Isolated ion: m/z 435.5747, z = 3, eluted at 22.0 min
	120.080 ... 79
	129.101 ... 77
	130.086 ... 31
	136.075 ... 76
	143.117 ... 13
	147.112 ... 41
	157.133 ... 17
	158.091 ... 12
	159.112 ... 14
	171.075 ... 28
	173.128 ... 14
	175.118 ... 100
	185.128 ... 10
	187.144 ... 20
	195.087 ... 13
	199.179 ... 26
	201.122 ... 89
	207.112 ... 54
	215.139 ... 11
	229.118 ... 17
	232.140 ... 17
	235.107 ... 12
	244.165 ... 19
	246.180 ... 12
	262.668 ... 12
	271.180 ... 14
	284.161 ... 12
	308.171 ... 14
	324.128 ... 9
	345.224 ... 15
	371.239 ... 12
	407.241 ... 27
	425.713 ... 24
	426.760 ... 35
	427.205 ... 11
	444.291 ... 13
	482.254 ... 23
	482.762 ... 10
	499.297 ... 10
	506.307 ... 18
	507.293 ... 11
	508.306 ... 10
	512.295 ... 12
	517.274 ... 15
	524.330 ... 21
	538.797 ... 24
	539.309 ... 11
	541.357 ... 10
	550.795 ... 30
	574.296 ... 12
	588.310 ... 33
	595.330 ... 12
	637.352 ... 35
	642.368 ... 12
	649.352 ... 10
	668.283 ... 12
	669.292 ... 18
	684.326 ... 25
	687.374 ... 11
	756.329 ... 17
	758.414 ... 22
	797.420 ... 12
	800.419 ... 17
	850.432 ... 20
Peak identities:
mz,ion
175.118,y1
512.295,y4
649.352,y5
850.432,y7
425.713,y7++
482.254,y8++
538.797,y9++
229.118,b2
158.091,y1-NH3
271.180,y2-NH3
201.122,a2
First choice: DILISNHSHLR
Reliability: very high
Mods: none
Molecular formula: C56H93N19O17
Theoretical neutral mass: 1303.6997 Da
Cleavages seen: 6 of 10
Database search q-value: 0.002
Protein: Cnd1 domain-containing protein (evl-14, G5EC05)
Position in protein: 381-391
Stretches of unproven order: D1-I2, S5-N6, S8-L10

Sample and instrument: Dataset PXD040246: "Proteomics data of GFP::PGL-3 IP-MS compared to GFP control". Sampled organism(s): Caenorhabditis elegans. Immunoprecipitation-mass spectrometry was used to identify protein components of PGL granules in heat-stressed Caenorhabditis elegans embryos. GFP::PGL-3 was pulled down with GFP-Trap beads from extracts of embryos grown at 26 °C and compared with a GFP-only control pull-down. Digest: trypsin. Instrument used: Orbitrap Exploris 480. Fragmentation used: HCD.